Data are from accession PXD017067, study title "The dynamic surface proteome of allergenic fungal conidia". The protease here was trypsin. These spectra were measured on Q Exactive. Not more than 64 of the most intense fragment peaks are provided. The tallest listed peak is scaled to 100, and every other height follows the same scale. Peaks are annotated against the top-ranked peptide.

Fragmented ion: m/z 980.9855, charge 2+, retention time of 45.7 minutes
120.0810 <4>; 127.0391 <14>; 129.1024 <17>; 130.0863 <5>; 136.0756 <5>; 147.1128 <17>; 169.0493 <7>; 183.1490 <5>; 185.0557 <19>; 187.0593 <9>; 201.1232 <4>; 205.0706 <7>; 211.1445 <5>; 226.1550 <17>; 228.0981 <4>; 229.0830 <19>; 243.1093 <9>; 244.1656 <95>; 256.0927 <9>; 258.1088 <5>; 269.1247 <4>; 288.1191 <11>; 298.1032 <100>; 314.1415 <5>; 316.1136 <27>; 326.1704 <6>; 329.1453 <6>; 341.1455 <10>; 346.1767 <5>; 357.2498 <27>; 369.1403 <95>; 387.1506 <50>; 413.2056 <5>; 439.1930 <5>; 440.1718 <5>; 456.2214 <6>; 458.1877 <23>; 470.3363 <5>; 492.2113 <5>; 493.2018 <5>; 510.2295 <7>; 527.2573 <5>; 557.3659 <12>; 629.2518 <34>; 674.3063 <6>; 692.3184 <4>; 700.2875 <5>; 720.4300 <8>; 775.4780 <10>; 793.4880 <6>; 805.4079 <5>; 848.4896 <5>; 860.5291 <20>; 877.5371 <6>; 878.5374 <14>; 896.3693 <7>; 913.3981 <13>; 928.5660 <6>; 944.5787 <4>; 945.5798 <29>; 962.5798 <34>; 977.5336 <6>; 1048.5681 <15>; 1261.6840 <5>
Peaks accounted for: 147.1128: y1 +K | 244.1656: y2 +P | 357.2498: y3 +L | 470.3363: y4 +L | 557.3659: y5 +S | 720.4300: y6 +Y | 848.4896: y7 +Q | 977.5336: y8 +E | 1048.5681: y9 +A | 1261.6840: y11 +NV | 229.0830: b2 +[Acetyl]-AD | 316.1136: b3 +S | 387.1506: b4 +A | 458.1877: b5 +A | 629.2518: b7 +NG | 700.2875: b8 +A | 913.3981: b10 +NV | 129.1024: y1-H2O | 130.0863: y1-NH3 | 226.1550: y2-H2O | 298.1032: b3-H2O | 369.1403: b4-H2O | 896.3693: b10-NH3 | 288.1191: a3 | 183.1490: LP-CO internal | 201.1232: SL internal | 211.1445: LP internal | 243.1093: ANG internal | 258.1088: EQ internal | 329.1453: AEQ internal | 492.2113: AEQY internal | 136.0756: Imm-Y
Shortlist:
1. [Acetyl]-ADSAANGANVAEQYSLLPK (firm)
Error: +1.4 ppm | Intensity explained: 70% | Cleavages seen: 15 of 18 | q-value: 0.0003 | Protein: Eukaryotic translation initiation factor 3 subunit E (INT6, A0A177DY09) | Residues: 2-20 | Measured neutral mass: 1959.956 Da | Residues whose order the peaks leave open: A1-D2, N6-G7, N9-V10